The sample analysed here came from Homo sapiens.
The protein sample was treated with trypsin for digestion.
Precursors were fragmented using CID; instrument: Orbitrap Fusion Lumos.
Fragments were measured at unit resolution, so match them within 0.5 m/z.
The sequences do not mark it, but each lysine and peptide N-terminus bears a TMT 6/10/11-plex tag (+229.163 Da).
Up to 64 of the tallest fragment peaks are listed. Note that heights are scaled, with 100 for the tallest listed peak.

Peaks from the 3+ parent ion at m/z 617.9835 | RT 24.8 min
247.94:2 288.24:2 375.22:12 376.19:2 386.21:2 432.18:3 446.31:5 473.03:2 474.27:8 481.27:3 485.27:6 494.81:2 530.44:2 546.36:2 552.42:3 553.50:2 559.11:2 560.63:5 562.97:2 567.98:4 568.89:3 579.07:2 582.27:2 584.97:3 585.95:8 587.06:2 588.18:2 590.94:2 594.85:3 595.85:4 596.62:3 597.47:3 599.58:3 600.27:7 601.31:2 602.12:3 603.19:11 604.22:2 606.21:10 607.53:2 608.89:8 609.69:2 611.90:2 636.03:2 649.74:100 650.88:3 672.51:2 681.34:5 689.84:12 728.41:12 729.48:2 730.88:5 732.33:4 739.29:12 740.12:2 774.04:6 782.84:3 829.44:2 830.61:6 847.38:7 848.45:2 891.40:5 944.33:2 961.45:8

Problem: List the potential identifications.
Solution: GVVENYNDEEVSIR
Probability correct: 0.99

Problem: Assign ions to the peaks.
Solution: [(375.22, "y3"), (474.27, "y4"), (603.19, "y5"), (732.33, "y6"), (847.38, "y7"), (961.45, "y8"), (481.27, "y8^2"), (485.27, "b3"), (728.41, "b5"), (891.40, "b6"), (689.84, "b10^2"), (739.29, "b11^2"), (782.84, "b12^2"), (376.19, "y3 iso1"), (604.22, "y5 iso1"), (729.48, "b5 iso1"), (848.45, "y7 iso1")]

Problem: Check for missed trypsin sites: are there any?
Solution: None present.